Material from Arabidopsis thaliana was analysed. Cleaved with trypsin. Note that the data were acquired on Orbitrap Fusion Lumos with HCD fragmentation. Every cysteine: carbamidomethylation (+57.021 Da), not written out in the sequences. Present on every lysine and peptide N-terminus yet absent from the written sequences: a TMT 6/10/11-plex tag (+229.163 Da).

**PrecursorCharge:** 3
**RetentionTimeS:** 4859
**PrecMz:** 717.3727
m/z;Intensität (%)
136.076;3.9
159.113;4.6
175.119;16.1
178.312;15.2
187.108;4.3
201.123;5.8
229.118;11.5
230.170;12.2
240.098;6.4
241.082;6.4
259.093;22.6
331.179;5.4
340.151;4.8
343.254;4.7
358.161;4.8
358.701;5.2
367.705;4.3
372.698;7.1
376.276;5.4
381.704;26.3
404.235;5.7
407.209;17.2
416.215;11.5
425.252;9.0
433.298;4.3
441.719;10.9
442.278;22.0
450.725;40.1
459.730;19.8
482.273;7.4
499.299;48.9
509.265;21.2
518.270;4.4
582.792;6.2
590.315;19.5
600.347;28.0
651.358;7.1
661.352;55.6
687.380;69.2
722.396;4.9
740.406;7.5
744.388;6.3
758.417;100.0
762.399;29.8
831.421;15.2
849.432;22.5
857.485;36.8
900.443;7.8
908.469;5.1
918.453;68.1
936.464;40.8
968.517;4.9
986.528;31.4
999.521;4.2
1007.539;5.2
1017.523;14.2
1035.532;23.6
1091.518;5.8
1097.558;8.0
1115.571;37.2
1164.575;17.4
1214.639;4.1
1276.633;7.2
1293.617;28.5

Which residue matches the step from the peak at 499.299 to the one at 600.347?
Taking the difference yields 101.048, in agreement with threonine (T), residue mass 101.048.

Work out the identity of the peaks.
y1 +R at 175.12; y4 +PGI at 442.28; y5 +G at 499.30; y6 +T at 600.35; y7 +S at 687.38; y8 +A at 758.42; y9 +V at 857.49; y10 +E at 986.53; y11 +E at 1115.57; y12 +V at 1214.64; b2 +SS at 404.24; b3 +W at 590.32; b4 +A at 661.35; b5 +T at 762.40; b6 +S at 849.43; b7 +S at 936.46; b8 +V at 1035.53; b9 +E at 1164.58; b10 +E at 1293.62; y4-NH3 at 425.25; y5-NH3 at 482.27; y8-H2O at 740.41; y10-H2O at 968.52; y11-H2O at 1097.56; b5-H2O at 744.39; b6-H2O at 831.42; b7-H2O at 918.45; b8-H2O at 1017.52; a7 at 908.47; a8 at 1007.54; internal SV-CO at 159.11; internal SV at 187.11; internal VE-CO at 201.12; internal VE at 229.12; internal EE-H2O at 241.08; internal EE at 259.09; internal VEE-H2O at 340.15; internal VEE at 358.16; intact tag at 230.17

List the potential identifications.
SSWATSSVEEVASTGPGIR
Posterior probability: 0.99

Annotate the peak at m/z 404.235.
Peak m/z 404.235 -> b2: the first 2 residues (SS), charge 1+.

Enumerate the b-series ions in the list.
b2, b3, b4, b5, b6, b7, b8, b9 and b10.

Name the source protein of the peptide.
Glycolate oxidase 1 (GLO1, Q9LRR9), residues 106 to 124; number of other genes with the same peptide: 6.

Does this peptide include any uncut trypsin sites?
None present.